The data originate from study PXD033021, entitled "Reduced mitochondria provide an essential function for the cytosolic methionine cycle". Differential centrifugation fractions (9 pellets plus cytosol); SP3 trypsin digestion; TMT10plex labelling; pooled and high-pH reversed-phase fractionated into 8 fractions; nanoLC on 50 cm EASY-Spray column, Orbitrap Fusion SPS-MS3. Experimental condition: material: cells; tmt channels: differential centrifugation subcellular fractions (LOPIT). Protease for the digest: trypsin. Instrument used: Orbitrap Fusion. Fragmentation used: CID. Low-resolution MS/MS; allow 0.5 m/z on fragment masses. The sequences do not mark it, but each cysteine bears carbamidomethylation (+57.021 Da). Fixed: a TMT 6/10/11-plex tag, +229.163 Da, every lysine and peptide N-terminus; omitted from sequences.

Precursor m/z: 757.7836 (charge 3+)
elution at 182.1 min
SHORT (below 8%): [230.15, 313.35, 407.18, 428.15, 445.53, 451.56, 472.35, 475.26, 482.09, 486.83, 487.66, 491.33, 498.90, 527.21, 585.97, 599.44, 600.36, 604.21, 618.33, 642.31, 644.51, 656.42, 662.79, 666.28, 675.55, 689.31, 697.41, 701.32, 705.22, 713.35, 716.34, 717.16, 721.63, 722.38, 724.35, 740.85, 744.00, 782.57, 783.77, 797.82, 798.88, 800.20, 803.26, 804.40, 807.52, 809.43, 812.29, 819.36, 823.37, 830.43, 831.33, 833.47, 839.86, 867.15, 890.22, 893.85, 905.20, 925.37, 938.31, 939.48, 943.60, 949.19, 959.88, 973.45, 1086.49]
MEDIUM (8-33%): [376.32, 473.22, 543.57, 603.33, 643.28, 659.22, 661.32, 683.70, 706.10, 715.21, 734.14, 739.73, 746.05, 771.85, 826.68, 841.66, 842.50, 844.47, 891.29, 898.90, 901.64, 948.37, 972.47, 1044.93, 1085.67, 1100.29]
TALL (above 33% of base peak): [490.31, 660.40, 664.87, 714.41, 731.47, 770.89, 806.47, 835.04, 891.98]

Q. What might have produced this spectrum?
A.
1. LSDATLAALNEVLAGLNK (firm)

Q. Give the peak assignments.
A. b11(2+) 664.87, y4 660.40, b14(2+) 806.47, b12(2+) 714.41, b13(2+) 770.89, y2 490.31, b15(2+) 835.04, y5 731.47, b16(2+) 891.98, y6 844.47, b17(2+) 948.37, y1 376.32, y3 603.33, b9(2+) 543.57, y2-NH3 473.22, y4+i 661.32, b8 972.47, b9 1085.67, b7 901.64, b6 830.43, b9+i 1086.49, y2+i 491.33, b6+i 831.33, b8+i 973.45, y3+i 604.21, y7 943.60

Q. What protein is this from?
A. N-6 adenine-specific DNA methylase (PAPYR_4264, A0ABQ8UL53), residues 19 to 36.

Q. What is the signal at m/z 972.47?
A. Peak m/z 972.47 -> b8: the first 8 residues (LSDATLAA), charge 1+.